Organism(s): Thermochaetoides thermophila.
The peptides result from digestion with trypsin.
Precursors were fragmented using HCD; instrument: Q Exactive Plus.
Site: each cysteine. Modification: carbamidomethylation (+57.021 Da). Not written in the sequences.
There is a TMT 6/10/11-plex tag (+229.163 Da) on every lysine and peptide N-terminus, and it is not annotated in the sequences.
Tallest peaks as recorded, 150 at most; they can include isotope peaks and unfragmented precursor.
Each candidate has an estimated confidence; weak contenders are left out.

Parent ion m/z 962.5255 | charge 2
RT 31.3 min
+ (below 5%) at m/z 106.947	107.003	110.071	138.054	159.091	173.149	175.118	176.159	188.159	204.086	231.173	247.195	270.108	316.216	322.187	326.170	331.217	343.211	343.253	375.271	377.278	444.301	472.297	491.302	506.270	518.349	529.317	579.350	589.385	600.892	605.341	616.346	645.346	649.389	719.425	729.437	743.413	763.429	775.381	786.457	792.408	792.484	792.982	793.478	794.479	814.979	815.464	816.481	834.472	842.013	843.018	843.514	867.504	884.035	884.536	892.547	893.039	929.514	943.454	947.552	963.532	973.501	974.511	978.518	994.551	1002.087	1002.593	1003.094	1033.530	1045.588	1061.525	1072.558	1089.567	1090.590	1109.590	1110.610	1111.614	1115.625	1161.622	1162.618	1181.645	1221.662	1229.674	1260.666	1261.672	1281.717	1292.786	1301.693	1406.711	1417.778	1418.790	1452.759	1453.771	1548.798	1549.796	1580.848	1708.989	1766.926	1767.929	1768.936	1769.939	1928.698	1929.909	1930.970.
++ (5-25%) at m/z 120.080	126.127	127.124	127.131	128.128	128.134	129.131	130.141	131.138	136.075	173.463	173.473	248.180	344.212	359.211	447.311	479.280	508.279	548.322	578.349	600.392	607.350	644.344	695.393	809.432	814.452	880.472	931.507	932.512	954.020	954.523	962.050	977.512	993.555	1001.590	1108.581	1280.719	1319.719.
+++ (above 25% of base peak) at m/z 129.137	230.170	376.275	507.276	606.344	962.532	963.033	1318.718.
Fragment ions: precursor^2 M+1 at 963.033, precursor^2 at 962.532, cleaved tag at 230.170, y1 at 376.275, reporter at 129.137, reporter at 128.134, reporter at 131.138, reporter at 130.141, reporter at 127.131, reporter at 126.127, reporter at 128.128, reporter at 129.131, reporter at 127.124, b4 at 644.344, precursor-NH3^2 at 954.020, b6 at 814.452, b1 at 359.211, b7 at 977.512, imm. Y at 136.075, y2 at 447.311, precursor-NH3^2 M+1 at 954.523, y10 at 1280.719, b2 at 472.297, a1 at 331.217, b5 at 743.413, y7 at 947.552, y5 at 763.429, y6 at 834.472, b13 at 1548.798, b4 M+1 at 645.346, y4 at 649.389, b9 at 1161.622, y3 at 518.349, y8 at 1110.610, y8 M+1 at 1111.614, y1 M+1 at 377.278, a4 at 616.346, b7 M+1 at 978.518, y9 at 1181.645, precursor^2 M+2 at 963.532, y12 M+1 at 1453.771, cleaved tag M+1 at 231.173, y10 M+1 at 1281.717, b8 at 1090.590, b3 at 529.317, a6 at 786.457, b13 M+1 at 1549.796, y12 at 1452.759, a2 at 444.301, b11 at 1406.711, b9 M+1 at 1162.618
Peptide: EIGDVAYLANMAAK
Confidence: 90%
Mods: only the fixed ones; Elemental formula: C80[13C]8H144N18[15N]2O25S; Backbone bonds with an ion: 13 of 13; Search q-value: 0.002; Species: Chaetomium thermophilum; Precursor neutral mass: 1923.036 Da
Probable co-eluting peptide: NYVPLDLANFGDK (2+, m/z 962.53): y2 at 491.302, b2 at 507.276, y3 at 548.322, b3 at 606.344, y4 at 695.393, y5 at 809.432, b5 at 816.481, y6 at 880.472, b6 at 931.507, y7 at 993.555, y8 at 1108.581, b8 at 1115.625, y9 at 1221.662, b9 at 1229.674, y10 at 1318.718, y11 at 1417.778, y12 at 1580.848